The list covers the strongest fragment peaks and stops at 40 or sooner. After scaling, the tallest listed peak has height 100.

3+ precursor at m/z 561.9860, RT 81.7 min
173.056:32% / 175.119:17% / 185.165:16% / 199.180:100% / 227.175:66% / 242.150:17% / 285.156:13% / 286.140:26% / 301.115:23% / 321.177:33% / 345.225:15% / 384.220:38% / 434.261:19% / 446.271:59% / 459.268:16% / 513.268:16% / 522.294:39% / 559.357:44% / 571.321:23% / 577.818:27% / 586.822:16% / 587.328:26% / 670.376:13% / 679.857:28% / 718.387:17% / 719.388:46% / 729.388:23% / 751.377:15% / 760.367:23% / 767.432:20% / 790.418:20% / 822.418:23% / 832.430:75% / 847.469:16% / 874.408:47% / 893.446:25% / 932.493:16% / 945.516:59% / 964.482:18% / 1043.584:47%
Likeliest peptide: ILVGENLINFHISSK - 99%
PTMs: none; Elemental formula: C77H126N20O22; Theoretical neutral mass: 1682.9356 Da; Precursor error: +0.4 ppm; Matched intensity: 44%; Bonds covered: 9 of 14; Protein's organism: Homo sapiens; Precursor neutral mass: 1682.936 Da; Order taken from the database: G4-E5, N6-L7, S13-K15
Matched peaks:
m/z 199.180: a2
m/z 227.175: b2
m/z 286.140: internal VGE
m/z 301.115: internal GEN
m/z 321.177: y3
m/z 434.261: y4
m/z 571.321: y5
m/z 577.818: y10-H2O 2+
m/z 586.822: y10 2+
m/z 679.857: y12 2+
m/z 718.387: y6
m/z 729.388: y13 2+
m/z 832.430: y7
m/z 945.516: y8

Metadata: The material is from Homo sapiens. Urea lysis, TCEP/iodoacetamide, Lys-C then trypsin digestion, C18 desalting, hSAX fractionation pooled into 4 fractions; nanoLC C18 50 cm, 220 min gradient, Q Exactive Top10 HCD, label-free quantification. Recorded for this sample: strain: NB4; material: cells; medium: RPMI-1640; method: label-free nanoLC-MS/MS, Q Exactive, Top10 HCD. Fragmentation by HCD.